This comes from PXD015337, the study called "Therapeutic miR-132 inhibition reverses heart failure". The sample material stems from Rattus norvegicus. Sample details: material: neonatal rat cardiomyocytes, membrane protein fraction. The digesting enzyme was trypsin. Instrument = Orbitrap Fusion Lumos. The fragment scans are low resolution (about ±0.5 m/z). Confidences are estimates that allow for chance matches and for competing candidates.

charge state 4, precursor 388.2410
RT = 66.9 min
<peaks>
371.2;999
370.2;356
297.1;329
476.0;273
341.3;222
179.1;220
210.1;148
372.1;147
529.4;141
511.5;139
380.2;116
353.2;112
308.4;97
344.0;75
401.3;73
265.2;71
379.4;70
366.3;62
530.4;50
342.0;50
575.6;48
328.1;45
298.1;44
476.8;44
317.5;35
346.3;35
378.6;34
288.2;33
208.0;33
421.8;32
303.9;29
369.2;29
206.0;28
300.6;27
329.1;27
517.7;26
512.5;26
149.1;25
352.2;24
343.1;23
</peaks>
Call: RRPALGWLAQLLR - firm, 98%
Elemental formula: C71H120N24O15
Monoisotopic mass: 1548.9365 Da
Matched intensity: 21%
Cleavages seen: 4 of 12
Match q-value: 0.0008
Annotation:
<peaks>
371.2;999 [unknown]
370.2;356 [unknown]
297.1;329 [unknown]
476.0;273 [b8++]
341.3;222 [b9+++]
179.1;220 [unknown]
210.1;148 [unknown]
372.1;147 [unknown]
529.4;141 [y4+]
511.5;139 [b9++]
380.2;116 [unknown]
353.2;112 [unknown]
308.4;97 [unknown]
344.0;75 [unknown]
401.3;73 [y3+]
265.2;71 [unknown]
379.4;70 [unknown]
366.3;62 [unknown]
530.4;50 [y4+ 13C]
342.0;50 [unknown]
575.6;48 [unknown]
328.1;45 [unknown]
298.1;44 [unknown]
476.8;44 [unknown]
317.5;35 [unknown]
346.3;35 [unknown]
378.6;34 [unknown]
288.2;33 [y2+]
208.0;33 [unknown]
421.8;32 [unknown]
303.9;29 [unknown]
369.2;29 [unknown]
206.0;28 [unknown]
300.6;27 [unknown]
329.1;27 [unknown]
517.7;26 [unknown]
512.5;26 [unknown]
149.1;25 [unknown]
352.2;24 [unknown]
343.1;23 [unknown]
</peaks>